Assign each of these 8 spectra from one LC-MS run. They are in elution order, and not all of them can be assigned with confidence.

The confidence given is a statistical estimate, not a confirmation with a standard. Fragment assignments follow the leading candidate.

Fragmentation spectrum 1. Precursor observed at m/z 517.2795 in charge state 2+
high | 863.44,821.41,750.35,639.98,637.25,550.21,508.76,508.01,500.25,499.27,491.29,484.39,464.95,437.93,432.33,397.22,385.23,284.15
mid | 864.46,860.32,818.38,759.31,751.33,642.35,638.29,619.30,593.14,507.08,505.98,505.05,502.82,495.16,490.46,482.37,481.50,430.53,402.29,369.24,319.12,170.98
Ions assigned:
319.12	y3 +N[Deamidated]GK
550.21	y6 +GSS
637.25	y7 +S
750.35	y8 +I
863.44	y9 +L
432.33	y9^2
170.98	b2 +AV
284.15	b3 +L
397.22	b4 +I
484.39	b5 +S
369.24	a4
508.01	prec-18^2
638.29	y7 isotope
751.33	y8 isotope
864.46	y9 isotope
Hits: {"AVLISGSSN[Deamidated]GK": "highly likely"}
Mods: deamidation on N9 | Precursor mass error: -0.7 ppm | Backbone bonds with an ion: 5 of 10

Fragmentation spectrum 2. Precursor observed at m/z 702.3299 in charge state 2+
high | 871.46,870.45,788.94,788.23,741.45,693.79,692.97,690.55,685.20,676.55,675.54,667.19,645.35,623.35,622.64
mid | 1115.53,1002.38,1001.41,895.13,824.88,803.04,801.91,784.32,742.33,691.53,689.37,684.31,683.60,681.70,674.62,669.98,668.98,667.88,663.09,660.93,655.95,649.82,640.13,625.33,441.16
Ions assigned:
441.16	y3 +FFK
640.13	y5 +AQ
741.45	y6 +T
870.45	y7 +E
1001.41	y8 +M
1115.53	y9 +N
692.97	prec-18^2
742.33	y6 isotope
Hits: {"MGVNMETAQFFK isolated at M+1": "almost certain"}
Mods: none | Backbone bonds with an ion: 6 of 11

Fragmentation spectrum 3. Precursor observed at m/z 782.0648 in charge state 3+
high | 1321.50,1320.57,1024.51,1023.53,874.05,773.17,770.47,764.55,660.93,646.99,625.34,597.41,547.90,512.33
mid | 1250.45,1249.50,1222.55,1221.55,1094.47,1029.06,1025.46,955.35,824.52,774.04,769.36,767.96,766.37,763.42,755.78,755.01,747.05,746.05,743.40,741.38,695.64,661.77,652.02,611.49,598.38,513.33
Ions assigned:
597.41	y5
1023.53	y9
512.33	y9^2
1094.47	y10 +A
547.90	y10^2
1249.50	b11
625.34	b11^2
1320.57	b12 +A
660.93	b12^2
824.52	b15^2 +PDD
874.05	b16^2 +V
598.38	y5 isotope
1024.51	y9 isotope
1250.45	b11 isotope
Hits: {"GEVTGHWYGYVAPDDVPVLLR isolated at M+1": "highly likely"}
Mods: none | Backbone bonds with an ion: 4 of 20

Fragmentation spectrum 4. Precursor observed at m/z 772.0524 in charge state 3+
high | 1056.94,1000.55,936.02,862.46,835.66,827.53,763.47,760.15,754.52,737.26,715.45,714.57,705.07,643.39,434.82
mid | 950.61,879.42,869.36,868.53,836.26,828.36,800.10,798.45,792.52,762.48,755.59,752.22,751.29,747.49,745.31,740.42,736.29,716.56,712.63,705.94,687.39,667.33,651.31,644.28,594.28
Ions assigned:
800.10	y14^2
835.66	y15^2 +A
1056.94	y19^2
643.39	b6
714.57	b7 +A
687.39	b13^2
869.36	b17^2
434.82	y7^2 or b9^2
762.48	b15-18^2 or y13-18^2
868.53	y7 or b9
644.28	b6 isotope
Hits: {"LSPVFVAGPNM[Oxidation]DEAPPVWVDR isolated at M+2": "about even"}

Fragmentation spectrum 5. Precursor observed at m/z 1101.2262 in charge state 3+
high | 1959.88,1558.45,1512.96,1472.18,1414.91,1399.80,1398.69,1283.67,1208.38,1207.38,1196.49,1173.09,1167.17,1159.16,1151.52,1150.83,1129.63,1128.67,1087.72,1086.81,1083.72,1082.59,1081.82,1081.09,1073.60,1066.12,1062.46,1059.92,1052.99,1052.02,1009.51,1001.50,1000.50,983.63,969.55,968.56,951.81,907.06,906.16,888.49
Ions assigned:
968.56	y8
1196.49	y10 +DI
1283.67	y11 +S
1398.69	y12 +D
906.16	y16^2
1086.81	y19^2 +PYT
1150.83	y20^2 +K
1207.38	y21^2 +I
1000.50	b10
1128.67	b11 +K
951.81	b18^2
1052.99	b20^2 +DS
983.63	b10-17
1081.82	y9 or y29^3
1399.80	y12 isotope
Hits: {"GQDATGEEVIKPYTPTTLDSDIGYFELVIK isolated at M+2": "more likely than not", "GQ[Deamidated]DATGEEVIKPYTPTTLDSDIGYFELVIK isolated at M+1": "less likely"}

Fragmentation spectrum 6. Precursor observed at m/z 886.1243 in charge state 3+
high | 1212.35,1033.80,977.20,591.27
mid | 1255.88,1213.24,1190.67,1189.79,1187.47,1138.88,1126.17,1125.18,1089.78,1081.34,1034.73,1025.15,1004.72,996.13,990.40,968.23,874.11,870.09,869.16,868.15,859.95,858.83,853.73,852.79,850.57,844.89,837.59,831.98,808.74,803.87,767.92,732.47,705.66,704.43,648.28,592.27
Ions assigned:
591.27	y5
648.28	y6 +G
990.40	y9 +DQV
850.57	b8
1033.80	b20^2
1255.88	b24^2
996.13	b19-18^2
592.27	y5 isotope
Hits: {"Q[Deamidated]LVSQGHVLDVFASALDQVGLAEMK": "less likely", "QLVSQ[Deamidated]GHVLDVFASALDQVGLAEMK": "less likely"}

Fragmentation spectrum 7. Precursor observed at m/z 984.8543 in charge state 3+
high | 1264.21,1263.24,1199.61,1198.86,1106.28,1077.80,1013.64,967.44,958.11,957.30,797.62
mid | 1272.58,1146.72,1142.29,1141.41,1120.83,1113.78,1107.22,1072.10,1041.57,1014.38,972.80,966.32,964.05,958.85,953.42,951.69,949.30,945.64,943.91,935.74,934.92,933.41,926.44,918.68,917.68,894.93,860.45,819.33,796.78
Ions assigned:
957.30	y18^2
1013.64	y19^2 +L
1077.80	y20^2 +Q
1106.28	y21^2 +G
1198.86	y23^2 +NA
1263.24	y24^2 +E
926.44	b9
964.05	b19^2
Hits: {"AEILENAGQLPLAYVTAATHGLTEIAER isolated at M+1": "highly likely"}
Mods: none | Backbone bonds with an ion: 7 of 27

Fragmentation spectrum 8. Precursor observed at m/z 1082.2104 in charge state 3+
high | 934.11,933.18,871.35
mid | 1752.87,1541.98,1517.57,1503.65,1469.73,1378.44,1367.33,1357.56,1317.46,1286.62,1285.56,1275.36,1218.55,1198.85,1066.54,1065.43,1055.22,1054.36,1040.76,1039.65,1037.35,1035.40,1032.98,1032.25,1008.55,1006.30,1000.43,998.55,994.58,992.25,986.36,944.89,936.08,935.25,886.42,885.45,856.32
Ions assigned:
885.45	y8
1503.65	y13
1008.55	y18^2
998.55	b9
1469.73	b13
871.35	b16^2 +AEA
1285.56	b23^2
992.25	b18-18^2
944.89	y17^2 or b17^2
Hits: {"ELIEVVSEVDDQLAEAFLNDEPITANELK isolated at M+1": "about even"}

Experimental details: Cleavage enzyme: trypsin. Acquired with CID fragmentation. Fragment m/z values are accurate only to about 0.5.